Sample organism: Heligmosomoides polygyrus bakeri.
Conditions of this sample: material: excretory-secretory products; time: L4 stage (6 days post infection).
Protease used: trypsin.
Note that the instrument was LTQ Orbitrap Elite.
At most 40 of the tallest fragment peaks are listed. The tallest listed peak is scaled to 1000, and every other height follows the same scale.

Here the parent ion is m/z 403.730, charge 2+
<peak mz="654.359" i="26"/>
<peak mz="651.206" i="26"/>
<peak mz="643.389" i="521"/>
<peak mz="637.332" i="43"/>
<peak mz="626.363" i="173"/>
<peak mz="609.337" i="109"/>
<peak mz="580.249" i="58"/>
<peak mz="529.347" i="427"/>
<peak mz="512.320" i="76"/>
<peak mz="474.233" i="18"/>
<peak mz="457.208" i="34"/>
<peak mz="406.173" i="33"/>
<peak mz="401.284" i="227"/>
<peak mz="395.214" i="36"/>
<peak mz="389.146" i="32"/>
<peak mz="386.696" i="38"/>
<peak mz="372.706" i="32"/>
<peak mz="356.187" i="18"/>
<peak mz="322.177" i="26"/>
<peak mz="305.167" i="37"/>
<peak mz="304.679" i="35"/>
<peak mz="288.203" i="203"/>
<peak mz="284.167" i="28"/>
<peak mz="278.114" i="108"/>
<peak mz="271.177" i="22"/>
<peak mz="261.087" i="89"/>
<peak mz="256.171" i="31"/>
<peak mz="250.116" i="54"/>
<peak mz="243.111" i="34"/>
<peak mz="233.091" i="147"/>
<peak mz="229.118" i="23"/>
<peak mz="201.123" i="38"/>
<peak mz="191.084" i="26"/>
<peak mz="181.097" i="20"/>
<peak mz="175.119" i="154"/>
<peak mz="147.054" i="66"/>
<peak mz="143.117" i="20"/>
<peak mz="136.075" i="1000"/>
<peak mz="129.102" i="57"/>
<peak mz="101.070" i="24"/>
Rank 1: NYAGILR
Probability: 85%
Could also be: another sequence or form - 15%
Cleavages seen: 4 of 6 | From protein: Beta-glucuronidase (HPBE_LOCUS13996, A0A183FZ52) | Residues: 204-210 | Termini: one end was not made by the enzyme
Ion assignments: imm(Y) 136.075, y5 529.347, y3 401.284, y2 288.203, y1 175.119, b2 278.114, b2-NH3 261.087, y5-NH3 512.320, a2 250.116, parent-NH3^2+ 395.214, b4 406.173, b4-NH3 389.146, y2-NH3 271.177